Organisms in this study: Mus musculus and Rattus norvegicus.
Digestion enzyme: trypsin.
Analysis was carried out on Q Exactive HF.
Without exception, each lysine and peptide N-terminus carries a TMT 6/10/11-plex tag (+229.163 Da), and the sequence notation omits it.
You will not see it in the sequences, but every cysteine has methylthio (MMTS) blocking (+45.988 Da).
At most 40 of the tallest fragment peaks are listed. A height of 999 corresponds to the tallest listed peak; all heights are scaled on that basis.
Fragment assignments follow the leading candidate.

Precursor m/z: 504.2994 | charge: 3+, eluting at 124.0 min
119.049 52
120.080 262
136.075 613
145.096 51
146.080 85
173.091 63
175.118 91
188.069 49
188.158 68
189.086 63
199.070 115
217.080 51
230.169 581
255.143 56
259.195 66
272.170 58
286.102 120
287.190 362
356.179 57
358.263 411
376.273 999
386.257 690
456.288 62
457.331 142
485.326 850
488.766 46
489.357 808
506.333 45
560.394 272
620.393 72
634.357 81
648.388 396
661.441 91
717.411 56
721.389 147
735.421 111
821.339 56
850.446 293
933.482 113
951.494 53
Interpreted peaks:
* 136.075 = immonium Y
* 145.096 = int. TA-CO
* 173.091 = int. TA
* 189.086 = int. DT-CO
* 199.070 = int. DT-H2O
* 217.080 = int. DT
* 230.169 = tag ion
* 259.195 = a1
* 287.190 = b1
* 358.263 = a2
* 376.273 = y1
* 386.257 = b2
* 457.331 = a3
* 485.326 = b3
* 489.357 = y2
* 560.394 = y3
* 620.393 = a4
* 648.388 = b4
* 661.441 = y4
* 717.411 = b5-H2O
* 735.421 = b5
* 850.446 = b6
* 933.482 = b7-H2O
* 951.494 = b7
What it could be:
#1 GVVYSDTALK (99%)
Modifications: only the fixed ones; Molecular formula: C63[13C]8H117N13[15N]2O20; Calculated mass: 1509.8808 Da; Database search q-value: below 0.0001; From protein: Death domain-containing membrane protein NRADD (Nradd, Q8K5A9)